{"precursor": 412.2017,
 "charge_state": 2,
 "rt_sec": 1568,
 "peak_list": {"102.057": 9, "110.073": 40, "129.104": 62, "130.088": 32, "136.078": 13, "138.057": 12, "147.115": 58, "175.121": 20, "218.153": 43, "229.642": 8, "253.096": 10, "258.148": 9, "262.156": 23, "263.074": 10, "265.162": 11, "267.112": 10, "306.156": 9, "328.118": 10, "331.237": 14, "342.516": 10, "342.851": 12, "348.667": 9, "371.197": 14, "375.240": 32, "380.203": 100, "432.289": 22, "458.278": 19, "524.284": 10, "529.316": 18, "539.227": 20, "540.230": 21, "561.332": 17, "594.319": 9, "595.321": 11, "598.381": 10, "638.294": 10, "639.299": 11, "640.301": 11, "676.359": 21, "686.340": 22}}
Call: M(ox)DETLAK
Est. probability: 0.99
Modified residues: oxidation on M1 | Formula: C33H58N8O14S | Monoisotopic mass: 822.3793 Da | Precursor error: +11.6 ppm | Explained intensity: 49%
What each peak is: 102.057: imm(E), 129.104: y1-H2O, 130.088: y1-NH3, 147.115: y1, 218.153: y2, 263.074: b2, 328.118: b3-CH4SO, 331.237: y3, 380.203: precursor-CH4SO++, 432.289: y4, 561.332: y5, 676.359: y6

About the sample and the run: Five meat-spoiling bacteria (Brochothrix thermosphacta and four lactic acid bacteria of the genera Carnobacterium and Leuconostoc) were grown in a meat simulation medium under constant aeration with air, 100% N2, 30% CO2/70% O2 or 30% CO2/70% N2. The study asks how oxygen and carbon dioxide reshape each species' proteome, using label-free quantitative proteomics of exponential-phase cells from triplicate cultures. Recorded for this sample: material: bacterial cells; medium: meat simulation medium; time: exponential growth phase. Cleavage enzyme: trypsin. For these measurements the instrument was Q Exactive HF-X and fragmentation was done by HCD.